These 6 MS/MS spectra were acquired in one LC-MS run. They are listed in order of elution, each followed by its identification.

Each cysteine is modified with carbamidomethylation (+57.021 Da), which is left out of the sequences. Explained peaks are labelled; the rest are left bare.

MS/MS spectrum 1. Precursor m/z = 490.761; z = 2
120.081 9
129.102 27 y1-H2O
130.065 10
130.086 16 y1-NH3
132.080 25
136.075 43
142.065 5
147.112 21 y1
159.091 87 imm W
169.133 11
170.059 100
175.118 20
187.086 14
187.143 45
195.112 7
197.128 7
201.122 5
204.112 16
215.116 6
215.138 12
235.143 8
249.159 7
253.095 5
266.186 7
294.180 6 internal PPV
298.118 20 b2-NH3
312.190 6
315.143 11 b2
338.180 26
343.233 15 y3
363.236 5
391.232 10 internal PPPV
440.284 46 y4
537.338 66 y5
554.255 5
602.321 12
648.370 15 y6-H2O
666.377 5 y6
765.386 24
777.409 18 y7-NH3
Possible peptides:
1) WQEPPPVK: almost certain, 99%
Molecular formula: C47H69N11O12 | Calculated mass: 979.5127 Da | Intensity explained: 45% | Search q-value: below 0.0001 | Neutral mass: 979.507 Da

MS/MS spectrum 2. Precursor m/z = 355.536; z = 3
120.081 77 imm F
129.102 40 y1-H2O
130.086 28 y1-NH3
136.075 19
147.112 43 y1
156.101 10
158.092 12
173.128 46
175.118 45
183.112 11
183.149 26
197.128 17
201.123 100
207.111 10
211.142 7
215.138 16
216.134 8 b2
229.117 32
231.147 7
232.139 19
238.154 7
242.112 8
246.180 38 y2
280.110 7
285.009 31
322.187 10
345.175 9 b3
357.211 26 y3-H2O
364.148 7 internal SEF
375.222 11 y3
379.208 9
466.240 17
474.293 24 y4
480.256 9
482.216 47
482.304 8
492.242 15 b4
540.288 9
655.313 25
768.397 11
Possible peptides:
1) KSEFVVEVK: almost certain, 99%
Molecular formula: C49H81N11O15 | Calculated mass: 1063.5914 Da | Intensity explained: 36% | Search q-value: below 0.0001 | Neutral mass: 1063.586 Da

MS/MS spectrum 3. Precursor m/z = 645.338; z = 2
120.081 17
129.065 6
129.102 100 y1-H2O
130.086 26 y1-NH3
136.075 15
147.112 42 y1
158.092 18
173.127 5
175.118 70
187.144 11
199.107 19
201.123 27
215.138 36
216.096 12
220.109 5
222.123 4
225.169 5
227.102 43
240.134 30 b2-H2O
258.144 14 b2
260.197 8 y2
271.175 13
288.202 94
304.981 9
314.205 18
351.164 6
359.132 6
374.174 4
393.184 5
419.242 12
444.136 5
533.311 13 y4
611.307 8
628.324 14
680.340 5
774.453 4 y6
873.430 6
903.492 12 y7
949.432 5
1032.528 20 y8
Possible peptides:
1) EKEEQICLLK: almost certain, 99%
Molecular formula: C55H96N14O19S | Calculated mass: 1288.6697 Da | Intensity explained: 35% | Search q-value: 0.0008 | Neutral mass: 1288.661 Da

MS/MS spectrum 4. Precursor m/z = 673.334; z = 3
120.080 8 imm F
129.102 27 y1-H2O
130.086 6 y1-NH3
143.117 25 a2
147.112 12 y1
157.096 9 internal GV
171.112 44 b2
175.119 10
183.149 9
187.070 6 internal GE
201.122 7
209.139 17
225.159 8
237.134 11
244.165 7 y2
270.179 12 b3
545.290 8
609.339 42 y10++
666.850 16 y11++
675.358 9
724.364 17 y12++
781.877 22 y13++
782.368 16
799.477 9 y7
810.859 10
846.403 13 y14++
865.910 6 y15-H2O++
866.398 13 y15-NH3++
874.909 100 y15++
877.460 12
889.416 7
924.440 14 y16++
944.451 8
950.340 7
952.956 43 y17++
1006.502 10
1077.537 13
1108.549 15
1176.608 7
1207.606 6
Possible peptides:
1) LGVGEDDDFRDQGLTRPK: almost certain, 99%
Molecular formula: C85H136N26O31 | Calculated mass: 2016.9865 Da | Intensity explained: 70% | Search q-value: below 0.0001 | Neutral mass: 2016.980 Da

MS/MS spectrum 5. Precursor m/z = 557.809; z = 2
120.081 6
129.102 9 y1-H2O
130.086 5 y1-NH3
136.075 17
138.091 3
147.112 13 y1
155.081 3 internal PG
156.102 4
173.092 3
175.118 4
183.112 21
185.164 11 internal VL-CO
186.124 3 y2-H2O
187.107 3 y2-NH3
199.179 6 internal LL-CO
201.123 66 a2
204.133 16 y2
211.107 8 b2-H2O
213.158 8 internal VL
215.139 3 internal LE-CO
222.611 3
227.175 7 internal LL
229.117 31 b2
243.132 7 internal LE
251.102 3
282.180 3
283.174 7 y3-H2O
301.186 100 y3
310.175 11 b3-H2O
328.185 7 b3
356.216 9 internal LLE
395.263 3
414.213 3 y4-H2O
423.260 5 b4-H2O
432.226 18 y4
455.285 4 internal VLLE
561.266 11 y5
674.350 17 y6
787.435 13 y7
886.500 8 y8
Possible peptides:
1) EVVLLEMPGK: almost certain, 99%
Molecular formula: C50H87N11O15S | Calculated mass: 1113.6104 Da | Intensity explained: 85% | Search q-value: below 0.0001 | Neutral mass: 1113.603 Da

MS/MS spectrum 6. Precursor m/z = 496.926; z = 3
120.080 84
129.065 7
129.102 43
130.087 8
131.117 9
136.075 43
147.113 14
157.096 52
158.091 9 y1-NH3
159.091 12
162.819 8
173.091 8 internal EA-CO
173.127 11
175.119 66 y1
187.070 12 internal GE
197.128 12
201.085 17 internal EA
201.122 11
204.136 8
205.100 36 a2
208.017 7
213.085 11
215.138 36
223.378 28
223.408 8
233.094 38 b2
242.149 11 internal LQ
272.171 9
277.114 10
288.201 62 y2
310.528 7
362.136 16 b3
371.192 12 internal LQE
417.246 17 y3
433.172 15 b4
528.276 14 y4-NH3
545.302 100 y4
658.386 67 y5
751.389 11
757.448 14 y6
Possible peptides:
1) TMEAIGEVLQELR: almost certain, 99%
Molecular formula: C63H109N17O22S | Calculated mass: 1487.7654 Da | Intensity explained: 53% | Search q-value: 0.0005 | Neutral mass: 1487.756 Da

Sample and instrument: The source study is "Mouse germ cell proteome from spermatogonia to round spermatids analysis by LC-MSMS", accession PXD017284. organism=Mus musculus. Digestion was done with trypsin. Tandem mass spectra were obtained on Q Exactive HF by means of HCD fragmentation.